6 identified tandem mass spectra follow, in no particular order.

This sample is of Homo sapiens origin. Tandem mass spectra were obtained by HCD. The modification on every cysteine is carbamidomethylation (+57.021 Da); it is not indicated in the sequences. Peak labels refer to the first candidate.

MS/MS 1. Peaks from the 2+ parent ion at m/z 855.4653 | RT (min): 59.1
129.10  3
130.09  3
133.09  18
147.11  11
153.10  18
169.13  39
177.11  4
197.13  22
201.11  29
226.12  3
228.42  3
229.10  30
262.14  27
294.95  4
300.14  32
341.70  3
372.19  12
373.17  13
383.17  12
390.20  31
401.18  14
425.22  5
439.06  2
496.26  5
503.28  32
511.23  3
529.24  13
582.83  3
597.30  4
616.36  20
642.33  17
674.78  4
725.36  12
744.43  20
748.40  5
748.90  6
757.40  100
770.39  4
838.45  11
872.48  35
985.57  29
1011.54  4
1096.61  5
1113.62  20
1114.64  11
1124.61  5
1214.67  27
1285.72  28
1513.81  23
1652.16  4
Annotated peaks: y1 147.11, y2 262.14, y3 390.20, y4 503.28, y5 616.36, y6 744.43, y7 872.48, y8 985.57, y9 1113.62, y10 1214.67, y11 1285.72, y13 1513.81, y13++ 757.40, b2 197.13, b4 425.22, b5 496.26, b6 597.30, b7 725.36, b8 838.45, y1-H2O 129.10, y1-NH3 130.09, y3-H2O 372.19, y3-NH3 373.17, y9-NH3 1096.61, y13-H2O++ 748.40, y13-NH3++ 748.90, a2 169.13, int PM-CO 201.11, int PM 229.10, int PMA 300.14, int PMAT 401.18, int PMATQ 529.24, int PMATQI 642.33
Top hit: PVPMATQIQQLLQDK
Confidence: 99%
PTMs: none | Source protein: Vam6/Vps39-like protein (VPS39, Q96JC1)

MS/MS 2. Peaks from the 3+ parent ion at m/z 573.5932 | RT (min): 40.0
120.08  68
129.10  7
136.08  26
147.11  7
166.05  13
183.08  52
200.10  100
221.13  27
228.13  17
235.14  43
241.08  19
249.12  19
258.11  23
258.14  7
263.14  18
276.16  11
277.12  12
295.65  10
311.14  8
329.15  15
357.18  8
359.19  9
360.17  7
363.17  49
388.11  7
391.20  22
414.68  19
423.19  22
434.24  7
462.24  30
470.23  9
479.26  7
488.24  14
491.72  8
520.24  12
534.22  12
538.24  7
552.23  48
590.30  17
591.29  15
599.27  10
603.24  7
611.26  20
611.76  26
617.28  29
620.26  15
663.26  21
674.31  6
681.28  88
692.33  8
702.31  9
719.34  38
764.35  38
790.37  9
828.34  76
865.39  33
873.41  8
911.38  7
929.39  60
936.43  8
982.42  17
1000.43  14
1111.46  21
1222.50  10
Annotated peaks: y1 147.11, y2 276.16, y3 423.19, y4 552.23, y5 681.28, y6 828.34, y6++ 414.68, y7 929.39, y8 1000.43, b2 200.10, b3 363.17, b4 462.24, b5 590.30, b6 719.34, b7 790.37, y1-H2O 129.10, y2-H2O 258.14, y3-CH4SO 359.19, y4-CH4SO 488.24, y4-H2O 534.22, y5-CH4SO 617.28, y5-H2O 663.26, y6-CH4SO 764.35, y7-CH4SO 865.39, y7-H2O 911.38, y8-CH4SO 936.43, y8-H2O 982.42, y8-H2O++ 491.72, y9-H2O 1111.46, y10-H2O++ 620.26, b2-NH3 183.08, b6-NH3 702.31, b8-H2O 873.41, a4 434.24, int TF-CO 221.13, int VQ 228.13, int YV-CO 235.14, int TF 249.12, int QE 258.11, int YV 263.14, int FE 277.12, int QEA-H2O 311.14, int QEA 329.15, int VQE 357.18, int QYV 391.20, int YVQE 520.24, immonium F 120.08, immonium Y 136.08
Top hit: AQYVQEATFEEM(ox)EK
Confidence: 99%
PTMs: oxidation on M12 | Source protein: Afamin (AFM, P43652)

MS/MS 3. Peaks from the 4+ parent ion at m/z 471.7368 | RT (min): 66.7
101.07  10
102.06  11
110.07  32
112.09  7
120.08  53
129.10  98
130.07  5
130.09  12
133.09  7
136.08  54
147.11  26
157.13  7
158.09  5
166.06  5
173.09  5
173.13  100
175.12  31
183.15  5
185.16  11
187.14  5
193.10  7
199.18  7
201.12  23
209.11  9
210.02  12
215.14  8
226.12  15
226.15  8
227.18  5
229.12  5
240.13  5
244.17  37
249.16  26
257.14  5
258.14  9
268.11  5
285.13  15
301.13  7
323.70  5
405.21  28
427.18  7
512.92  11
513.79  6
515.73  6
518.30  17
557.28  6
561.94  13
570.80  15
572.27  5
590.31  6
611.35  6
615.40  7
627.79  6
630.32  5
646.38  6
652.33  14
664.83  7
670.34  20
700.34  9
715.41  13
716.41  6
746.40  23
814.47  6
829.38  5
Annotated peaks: y1 175.12, y3 405.21, y4 518.30, y5++ 323.70, y11++ 664.83, y12++ 700.34, y13+++ 512.92, y14+++ 561.94, b2 201.12, y1-NH3 158.09, a2 173.13, immonium E 102.06, immonium H 110.07, immonium R-NH3 112.09, immonium F 120.08
Top hit: SLFHAHEEATDKITER
Confidence: 99%
PTMs: none | Source protein: Dedicator of cytokinesis protein 2 (DOCK2, Q92608)

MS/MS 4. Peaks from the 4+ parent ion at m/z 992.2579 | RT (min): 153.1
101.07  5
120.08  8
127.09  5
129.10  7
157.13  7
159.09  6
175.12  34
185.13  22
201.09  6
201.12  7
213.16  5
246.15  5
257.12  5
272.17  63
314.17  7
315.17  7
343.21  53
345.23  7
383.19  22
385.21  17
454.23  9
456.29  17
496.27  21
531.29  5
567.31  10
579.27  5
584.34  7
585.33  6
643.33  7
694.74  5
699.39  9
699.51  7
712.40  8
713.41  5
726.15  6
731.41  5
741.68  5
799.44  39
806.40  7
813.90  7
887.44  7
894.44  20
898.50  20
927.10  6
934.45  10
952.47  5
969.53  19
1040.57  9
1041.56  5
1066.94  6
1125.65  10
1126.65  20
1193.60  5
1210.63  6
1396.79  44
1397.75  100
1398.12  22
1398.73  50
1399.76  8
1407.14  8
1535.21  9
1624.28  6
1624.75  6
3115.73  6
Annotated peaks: y1 175.12, y2 272.17, y3 343.21, y4 456.29, y5 584.34, y6 712.40, y7 799.44, y8 898.50, y9 969.53, y10 1040.57, y5-NH3 567.31, int LNS 315.17, immonium Q 101.07
Top hit: KAPGQLECETAIAALNSCLRDLDQASLAAVSQQLAPR
Confidence: 90%
PTMs: only the fixed ones | Source protein: Talin-1 (TLN1, Q9Y490)

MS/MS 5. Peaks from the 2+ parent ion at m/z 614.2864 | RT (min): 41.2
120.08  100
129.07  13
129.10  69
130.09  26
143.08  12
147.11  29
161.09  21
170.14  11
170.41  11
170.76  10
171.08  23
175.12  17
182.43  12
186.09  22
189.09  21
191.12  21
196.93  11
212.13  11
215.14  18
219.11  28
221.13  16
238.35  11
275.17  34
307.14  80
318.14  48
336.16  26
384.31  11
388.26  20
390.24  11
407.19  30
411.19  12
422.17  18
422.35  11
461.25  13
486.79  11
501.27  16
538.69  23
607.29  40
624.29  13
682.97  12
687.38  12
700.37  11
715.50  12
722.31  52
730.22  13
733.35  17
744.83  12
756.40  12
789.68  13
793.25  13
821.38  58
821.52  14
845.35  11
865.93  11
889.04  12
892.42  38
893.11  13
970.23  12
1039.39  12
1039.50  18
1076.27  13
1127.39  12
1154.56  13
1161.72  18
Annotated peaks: y1 147.11, y2 307.14, y3 422.17, y5 607.29, y6 722.31, y7 821.38, y7++ 411.19, y8 892.42, y9 1039.50, b2 189.09, b3 336.16, b4 407.19, y1-H2O 129.10, y1-NH3 130.09, b2-H2O 171.08, b3-H2O 318.14, a2 161.09, int FA-CO 191.12, int FA 219.11, immonium F 120.08
Top hit: STFAVDGKDCK
Confidence: 99%
PTMs: only the fixed ones | Source protein: Glutamine amidotransferase-like class 1 domain-containing protein 3, mitochondrial (GATD3, P0DPI2)

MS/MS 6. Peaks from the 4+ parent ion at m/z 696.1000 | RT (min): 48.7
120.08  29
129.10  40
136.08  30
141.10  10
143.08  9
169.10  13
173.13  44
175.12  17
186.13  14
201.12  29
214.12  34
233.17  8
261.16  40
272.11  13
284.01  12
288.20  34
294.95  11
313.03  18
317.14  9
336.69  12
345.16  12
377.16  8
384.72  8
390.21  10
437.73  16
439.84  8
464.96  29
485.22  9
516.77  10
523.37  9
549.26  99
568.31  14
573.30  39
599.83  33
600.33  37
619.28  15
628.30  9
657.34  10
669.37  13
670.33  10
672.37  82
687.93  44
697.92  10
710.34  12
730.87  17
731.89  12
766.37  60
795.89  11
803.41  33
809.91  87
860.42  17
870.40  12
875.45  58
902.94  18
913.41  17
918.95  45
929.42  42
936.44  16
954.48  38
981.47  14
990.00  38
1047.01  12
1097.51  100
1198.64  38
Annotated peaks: y2 261.16, y7 860.42, y10 1198.64, y10++ 599.83, y11++ 657.34, y12++ 730.87, y14++ 809.91, y15++ 875.45, y16++ 918.95, y17++ 954.48, y18++ 990.00, b5 573.30, b6 672.37, b6++ 336.69, b7 803.41, b8++ 437.73, b10++ 516.77, y1-H2O 129.10, y18-NH3++ 981.47, y19-NH3++ 1047.01, b4-H2O++ 214.12, immonium F 120.08, y10++ M+1 600.33
Top hit: KQSTQVMAASMSAFDPLKNQDEINK
Confidence: 99%
PTMs: none | Source protein: Protein TFG (TFG, Q92734)